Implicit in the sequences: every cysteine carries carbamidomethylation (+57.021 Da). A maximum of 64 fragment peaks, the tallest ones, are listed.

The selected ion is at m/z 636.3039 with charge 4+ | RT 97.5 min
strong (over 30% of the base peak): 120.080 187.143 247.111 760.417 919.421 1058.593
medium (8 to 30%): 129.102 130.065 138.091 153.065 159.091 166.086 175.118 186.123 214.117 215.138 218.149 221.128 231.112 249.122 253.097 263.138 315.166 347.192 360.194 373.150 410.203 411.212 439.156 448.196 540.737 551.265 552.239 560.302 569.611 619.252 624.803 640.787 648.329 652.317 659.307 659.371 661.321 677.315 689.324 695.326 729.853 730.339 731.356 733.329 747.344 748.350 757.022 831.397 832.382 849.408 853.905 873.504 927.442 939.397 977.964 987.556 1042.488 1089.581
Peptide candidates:
  VM(+15.99)ITDTAM(+15.99)QGGSTQDTITVNVEAK, good, 90%
Mods: oxidation on M2 and oxidation on M8; Mass error: -2.9 ppm; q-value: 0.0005; Protein's organism: Nitrososphaera viennensis; Observed mass: 2541.186 Da; Order taken from the database: V1-M2, T4-T6, M8-Q14, D15-T16, N20-V21, A23-K24
Matched peaks: {"129.102": "y1-H2O", "218.149": "y2", "247.111": "b2", "315.166": "int(TVN)", "347.192": "y3", "360.194": "b3", "560.302": "y5", "659.307": "b6-H2O", "659.371": "y6", "677.315": "b6", "730.339": "b7-H2O", "748.350": "b7", "760.417": "y7", "873.504": "y8", "1089.581": "y10"}

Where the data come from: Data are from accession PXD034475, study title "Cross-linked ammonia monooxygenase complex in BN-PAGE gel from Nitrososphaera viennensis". The sample is from Nitrososphaera viennensis EN76. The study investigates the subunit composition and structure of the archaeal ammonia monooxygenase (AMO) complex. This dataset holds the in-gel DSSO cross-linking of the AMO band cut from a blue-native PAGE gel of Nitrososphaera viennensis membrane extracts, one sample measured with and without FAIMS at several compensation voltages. Experimental condition: strain: EN76; material: membrane protein complex (ammonia monooxygenase band); treatment: DSSO cross-linking; medium: freshwater medium with ammonium chloride and pyruvate, continuous culture; extract: DDM membrane extract, BN-PAGE band 7. Peptides were produced with trypsin as the protease. For these measurements the instrument was Q Exactive HF and fragmentation was done by HCD.